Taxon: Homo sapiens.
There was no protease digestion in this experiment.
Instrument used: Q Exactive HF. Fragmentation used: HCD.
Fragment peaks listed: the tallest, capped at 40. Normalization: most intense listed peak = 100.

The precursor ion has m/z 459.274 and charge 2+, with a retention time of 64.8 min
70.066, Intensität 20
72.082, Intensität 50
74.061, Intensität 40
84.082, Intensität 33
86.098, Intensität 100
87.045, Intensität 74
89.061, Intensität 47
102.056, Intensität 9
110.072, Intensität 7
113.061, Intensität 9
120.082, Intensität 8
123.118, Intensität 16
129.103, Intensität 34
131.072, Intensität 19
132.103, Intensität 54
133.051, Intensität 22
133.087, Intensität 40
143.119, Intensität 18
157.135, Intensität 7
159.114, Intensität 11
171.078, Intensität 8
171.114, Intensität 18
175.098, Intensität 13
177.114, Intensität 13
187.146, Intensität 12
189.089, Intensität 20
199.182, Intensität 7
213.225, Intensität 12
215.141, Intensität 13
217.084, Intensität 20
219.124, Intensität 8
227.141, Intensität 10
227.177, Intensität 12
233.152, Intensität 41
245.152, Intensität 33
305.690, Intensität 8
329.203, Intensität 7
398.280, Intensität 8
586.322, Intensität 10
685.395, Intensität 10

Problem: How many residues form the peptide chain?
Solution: The peptide is 9 residues long.

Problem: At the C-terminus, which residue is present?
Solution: L/I, that is, leucine or isoleucine.

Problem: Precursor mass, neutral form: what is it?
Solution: 916.533 Da, from (m/z − 1.00728) × 2.

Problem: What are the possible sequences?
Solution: SEAKGLVTL 0.99

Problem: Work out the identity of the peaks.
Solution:
* 72.082 = immonium V
* 74.061 = immonium T
* 84.082 = immonium K-NH3
* 86.098 = immonium L/I
* 102.056 = immonium E
* 132.103 = y1
* 189.089 = a2
* 215.141 = y2-H2O
* 217.084 = b2
* 233.152 = y2
* 398.280 = internal-KGLV
* 586.322 = b6
* 685.395 = b7

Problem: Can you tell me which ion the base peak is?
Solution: The peak at m/z 86.098 is assigned to immonium L/I, which represents the immonium ion of leucine or isoleucine.